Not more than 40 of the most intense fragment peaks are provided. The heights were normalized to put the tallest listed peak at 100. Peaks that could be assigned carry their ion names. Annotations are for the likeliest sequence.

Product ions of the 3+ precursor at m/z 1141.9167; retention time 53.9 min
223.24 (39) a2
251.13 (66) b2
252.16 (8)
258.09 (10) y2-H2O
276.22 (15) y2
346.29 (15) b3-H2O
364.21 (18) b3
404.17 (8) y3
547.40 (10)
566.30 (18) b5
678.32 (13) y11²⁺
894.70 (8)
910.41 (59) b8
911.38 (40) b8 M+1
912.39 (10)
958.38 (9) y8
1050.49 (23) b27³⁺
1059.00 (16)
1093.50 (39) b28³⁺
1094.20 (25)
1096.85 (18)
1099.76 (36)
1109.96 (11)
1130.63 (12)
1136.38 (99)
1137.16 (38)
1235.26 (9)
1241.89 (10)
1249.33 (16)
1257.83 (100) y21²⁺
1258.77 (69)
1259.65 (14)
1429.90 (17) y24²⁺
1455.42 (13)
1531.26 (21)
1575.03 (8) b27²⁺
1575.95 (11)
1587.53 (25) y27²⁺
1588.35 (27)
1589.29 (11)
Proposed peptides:
1. HLLSDQTDPFNRSPLTMDQIRPNTELKEK (90%)
Modified residues: none
Intensity explained: 52%
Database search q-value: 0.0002
Protein's organism: Homo sapiens
Neutral mass: 3422.728 Da

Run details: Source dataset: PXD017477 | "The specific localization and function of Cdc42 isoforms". The sample is from Homo sapiens. Conditions of this sample: strain: HEK; material: cell lysate; extract: GFP-Trap immunoprecipitation, on-bead trypsin/LysC digest; time: 2 days after transfection. Enzyme: trypsin. Instrument = Orbitrap Fusion; fragmentation = HCD. MS2 resolution: low (0.5 m/z tolerance).